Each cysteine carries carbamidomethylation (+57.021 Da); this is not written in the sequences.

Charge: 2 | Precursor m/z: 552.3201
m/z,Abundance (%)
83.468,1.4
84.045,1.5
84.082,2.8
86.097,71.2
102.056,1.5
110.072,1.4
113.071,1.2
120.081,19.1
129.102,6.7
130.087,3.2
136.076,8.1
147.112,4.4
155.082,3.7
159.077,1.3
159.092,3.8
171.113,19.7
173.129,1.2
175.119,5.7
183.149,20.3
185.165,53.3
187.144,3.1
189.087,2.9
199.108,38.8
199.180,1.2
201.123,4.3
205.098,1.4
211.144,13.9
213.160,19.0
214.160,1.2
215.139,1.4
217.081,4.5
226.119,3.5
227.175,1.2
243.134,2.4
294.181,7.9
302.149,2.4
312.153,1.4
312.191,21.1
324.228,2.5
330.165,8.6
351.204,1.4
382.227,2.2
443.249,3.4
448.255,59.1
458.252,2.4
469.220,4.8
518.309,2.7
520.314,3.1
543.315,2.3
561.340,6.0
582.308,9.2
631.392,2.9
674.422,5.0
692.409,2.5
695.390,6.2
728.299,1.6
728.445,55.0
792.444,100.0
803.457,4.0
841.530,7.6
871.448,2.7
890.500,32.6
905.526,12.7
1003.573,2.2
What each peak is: 175.12 = y1, 469.22 = y3, 582.31 = y4, 695.39 = y5, 792.44 = y6, 905.53 = y7, 199.11 = b2, 312.19 = b3, 518.31 = y4-CH4SO, 631.39 = y5-CH4SO, 728.45 = y6-CH4SO, 841.53 = y7-CH4SO, 294.18 = b3-H2O, 171.11 = a2, 520.31 = precursor-CH4SO++, 543.32 = precursor-H2O++, 183.15 = internal-PL-CO, 199.18 = internal-LL-CO, 211.14 = internal-PL, 227.18 = internal-LL, 324.23 = internal-LPL, 86.10 = immonium L/I, 120.08 = immonium F
Possible peptides:
1. TPLPLLFM(+15.99)R, 99%
Modified residues: oxidation on M8
Molecular formula: C52H86N12O12S
Precursor mass error: +4.3 ppm
Matched intensity: 61%

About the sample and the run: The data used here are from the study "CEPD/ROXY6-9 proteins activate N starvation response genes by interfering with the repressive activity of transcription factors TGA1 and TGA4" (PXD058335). The sample analysed here came from Arabidopsis thaliana. The sample: strain: Col-0; material: root; treatment: biotin 150 µM, 1 h; extract: streptavidin pull-down of biotinylated proteins. Proteolysis was carried out with trypsin. Acquisition was done on Q Exactive HF. The software merged each recognised isotope cluster into one peak at charge 1.